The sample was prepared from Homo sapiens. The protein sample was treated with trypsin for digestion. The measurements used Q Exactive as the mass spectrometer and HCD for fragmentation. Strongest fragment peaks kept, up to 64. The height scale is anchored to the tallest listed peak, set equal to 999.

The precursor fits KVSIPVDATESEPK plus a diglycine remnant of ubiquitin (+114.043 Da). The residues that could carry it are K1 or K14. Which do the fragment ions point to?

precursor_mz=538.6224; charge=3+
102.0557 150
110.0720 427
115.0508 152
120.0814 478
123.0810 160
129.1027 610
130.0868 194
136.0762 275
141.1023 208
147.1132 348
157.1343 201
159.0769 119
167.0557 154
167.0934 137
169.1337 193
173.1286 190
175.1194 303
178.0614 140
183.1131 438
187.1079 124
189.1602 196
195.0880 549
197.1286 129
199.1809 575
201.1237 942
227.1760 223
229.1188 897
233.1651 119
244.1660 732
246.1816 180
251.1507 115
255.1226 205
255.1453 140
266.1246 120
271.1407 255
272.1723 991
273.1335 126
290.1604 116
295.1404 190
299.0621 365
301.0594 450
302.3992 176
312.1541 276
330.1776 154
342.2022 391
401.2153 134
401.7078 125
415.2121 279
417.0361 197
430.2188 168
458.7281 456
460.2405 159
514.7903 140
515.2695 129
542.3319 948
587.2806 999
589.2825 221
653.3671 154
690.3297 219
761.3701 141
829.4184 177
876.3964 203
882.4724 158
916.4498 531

K1 is the site: K[GG]VSIPVDATESEPK. y1 at 147.1132, y2 at 244.1660 and b4 at 542.3319 will fit K1 but will not fit K14.

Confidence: good
Marked peaks:
102.0557 → immonium E
129.1027 → y1-H2O
130.0868 → y1-NH3
147.1132 → y1
187.1079 → y3++
244.1660 → y2
460.2405 → y4
542.3319 → b4
589.2825 → y5
690.3297 → y6
761.3701 → y7
876.3964 → y8